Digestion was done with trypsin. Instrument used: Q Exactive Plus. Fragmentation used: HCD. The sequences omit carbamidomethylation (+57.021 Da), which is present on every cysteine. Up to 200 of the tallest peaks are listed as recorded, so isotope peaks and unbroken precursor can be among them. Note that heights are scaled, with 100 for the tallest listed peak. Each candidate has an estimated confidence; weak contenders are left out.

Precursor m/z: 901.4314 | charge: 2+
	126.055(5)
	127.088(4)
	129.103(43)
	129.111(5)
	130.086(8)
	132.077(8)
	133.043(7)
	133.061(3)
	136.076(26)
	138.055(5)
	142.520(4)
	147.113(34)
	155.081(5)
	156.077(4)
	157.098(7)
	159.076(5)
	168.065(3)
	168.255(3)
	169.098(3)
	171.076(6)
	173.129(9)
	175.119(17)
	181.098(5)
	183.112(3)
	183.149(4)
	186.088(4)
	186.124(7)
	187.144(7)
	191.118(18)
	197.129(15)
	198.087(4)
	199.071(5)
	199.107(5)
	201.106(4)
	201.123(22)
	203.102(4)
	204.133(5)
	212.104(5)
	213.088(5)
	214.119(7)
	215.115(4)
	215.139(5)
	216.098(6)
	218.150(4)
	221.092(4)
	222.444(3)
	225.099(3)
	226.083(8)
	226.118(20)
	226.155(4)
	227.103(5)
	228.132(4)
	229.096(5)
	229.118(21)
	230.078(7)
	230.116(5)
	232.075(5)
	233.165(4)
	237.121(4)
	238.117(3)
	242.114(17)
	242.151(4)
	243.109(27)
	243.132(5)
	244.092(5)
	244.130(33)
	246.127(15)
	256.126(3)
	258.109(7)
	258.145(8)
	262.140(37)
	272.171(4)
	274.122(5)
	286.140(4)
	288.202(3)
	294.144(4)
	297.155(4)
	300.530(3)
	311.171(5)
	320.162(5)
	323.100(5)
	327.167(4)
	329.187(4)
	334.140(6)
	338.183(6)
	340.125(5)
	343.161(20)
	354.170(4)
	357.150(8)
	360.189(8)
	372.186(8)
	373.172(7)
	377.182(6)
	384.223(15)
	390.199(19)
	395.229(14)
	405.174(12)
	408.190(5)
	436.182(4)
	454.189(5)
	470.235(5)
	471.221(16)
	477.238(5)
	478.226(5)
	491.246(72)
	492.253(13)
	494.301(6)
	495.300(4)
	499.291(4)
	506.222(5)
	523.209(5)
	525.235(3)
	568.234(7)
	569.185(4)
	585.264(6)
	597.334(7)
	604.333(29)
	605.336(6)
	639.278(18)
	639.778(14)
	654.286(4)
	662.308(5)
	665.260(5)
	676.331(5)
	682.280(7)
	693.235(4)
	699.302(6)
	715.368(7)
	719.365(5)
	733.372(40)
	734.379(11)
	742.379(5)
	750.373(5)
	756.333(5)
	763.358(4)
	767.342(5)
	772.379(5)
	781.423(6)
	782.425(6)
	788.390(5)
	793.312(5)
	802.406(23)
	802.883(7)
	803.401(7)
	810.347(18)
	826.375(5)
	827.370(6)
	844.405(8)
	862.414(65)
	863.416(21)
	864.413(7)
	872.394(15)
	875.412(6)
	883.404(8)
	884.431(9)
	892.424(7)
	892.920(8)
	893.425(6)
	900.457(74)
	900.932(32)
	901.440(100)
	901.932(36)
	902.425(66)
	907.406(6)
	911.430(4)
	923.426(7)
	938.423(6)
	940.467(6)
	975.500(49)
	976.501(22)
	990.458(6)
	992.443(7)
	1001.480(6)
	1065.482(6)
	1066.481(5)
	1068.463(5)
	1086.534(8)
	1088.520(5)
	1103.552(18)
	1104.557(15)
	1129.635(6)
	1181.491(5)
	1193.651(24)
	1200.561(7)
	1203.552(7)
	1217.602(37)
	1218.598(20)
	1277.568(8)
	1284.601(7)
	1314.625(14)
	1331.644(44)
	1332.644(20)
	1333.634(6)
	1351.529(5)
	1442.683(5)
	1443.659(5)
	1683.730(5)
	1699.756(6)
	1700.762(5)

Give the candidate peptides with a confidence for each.
IDNQNNQIEELTQDK, high, 99%

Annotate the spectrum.
129.103 (y1-H2O), 130.086 (y1-NH3), 147.113 (y1), 187.144 (int(LT-CO)), 197.129 (int(LT-H2O)), 201.123 (a2), 212.104 (int(TQ-H2O)), 215.115 (int(NQ-CO)), 215.139 (int(LT)), 216.098 (int(QD-CO)), 229.118 (b2), 230.078 (int(DN)), 230.116 (int(TQ)), 242.151 (int(QI)), 243.109 (int(NQ)), 243.132 (int(IE)), 244.092 (int(QD)), 244.130 (y2-H2O), 262.140 (y2), 343.161 (b3), 357.150 (int(NQN)), 372.186 (y3-H2O), 373.172 (y3-NH3), 390.199 (y3), 454.189 (b4-NH3), 470.235 (int(NNQI)), 471.221 (b4), 491.246 (y4), 492.253 (y4 M+1), 568.234 (b5-NH3), 585.264 (b5), 604.333 (y5), 605.336 (y5 M+1), 682.280 (b6-NH3), 699.302 (b6), 715.368 (y6-H2O), 733.372 (y6), 734.379 (y6 M+1), 827.370 (b7), 844.405 (y7-H2O), 862.414 (y7), 863.416 (y7 M+1), 864.413 (y7 M+2), 892.424 (prec-H2O^2), 892.920 (prec-H2O^2 M+1), 893.425 (prec-H2O^2 M+2), 923.426 (b8-NH3), 975.500 (y8), 976.501 (y8 M+1), 1086.534 (y9-NH3), 1103.552 (y9), 1104.557 (y9 M+1), 1217.602 (y10), 1218.598 (y10 M+1), 1314.625 (y11-NH3), 1331.644 (y11), 1332.644 (y11 M+1), 1442.683 (y12-NH3)

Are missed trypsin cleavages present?
No.

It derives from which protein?
Coiled-coil protein (GL50803_0015591, A0A644F565, Giardia intestinalis), residues 1273 to 1287.